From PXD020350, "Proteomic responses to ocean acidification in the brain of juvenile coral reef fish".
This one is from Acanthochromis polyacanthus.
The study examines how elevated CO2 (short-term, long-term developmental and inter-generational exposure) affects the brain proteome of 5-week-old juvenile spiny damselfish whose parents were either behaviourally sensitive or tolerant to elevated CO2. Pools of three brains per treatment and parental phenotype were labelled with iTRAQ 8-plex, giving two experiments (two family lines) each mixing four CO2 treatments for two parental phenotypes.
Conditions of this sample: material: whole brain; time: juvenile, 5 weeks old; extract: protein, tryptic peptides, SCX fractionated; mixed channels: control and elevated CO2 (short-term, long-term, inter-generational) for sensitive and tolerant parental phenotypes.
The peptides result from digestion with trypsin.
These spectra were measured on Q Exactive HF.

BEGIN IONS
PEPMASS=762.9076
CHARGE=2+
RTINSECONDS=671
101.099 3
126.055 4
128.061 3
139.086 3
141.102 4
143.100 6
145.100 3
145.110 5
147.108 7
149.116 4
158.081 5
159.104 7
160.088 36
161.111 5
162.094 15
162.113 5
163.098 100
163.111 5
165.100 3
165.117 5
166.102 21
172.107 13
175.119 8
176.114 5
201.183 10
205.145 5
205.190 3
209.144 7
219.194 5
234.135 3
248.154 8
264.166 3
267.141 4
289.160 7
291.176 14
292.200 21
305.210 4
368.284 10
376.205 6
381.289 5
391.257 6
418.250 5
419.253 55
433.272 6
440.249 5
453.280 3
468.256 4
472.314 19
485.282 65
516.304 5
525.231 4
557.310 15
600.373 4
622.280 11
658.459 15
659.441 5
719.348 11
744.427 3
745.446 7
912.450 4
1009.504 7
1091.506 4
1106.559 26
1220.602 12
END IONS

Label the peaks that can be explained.
175.12  y1
485.28  y4
912.45  y8
1009.50  y9
1106.56  y10
419.25  b1
516.30  b2
468.26  y4-NH3
391.26  a1
525.23  PPNTD internal
622.28  PPPNTD internal
305.21  tag ion

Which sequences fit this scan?
(+304.21)-NPPPNTDPNVR (confidence 0.99)

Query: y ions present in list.
y1, y4, y8, y9 and y10.

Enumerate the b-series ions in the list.
b1 and b2.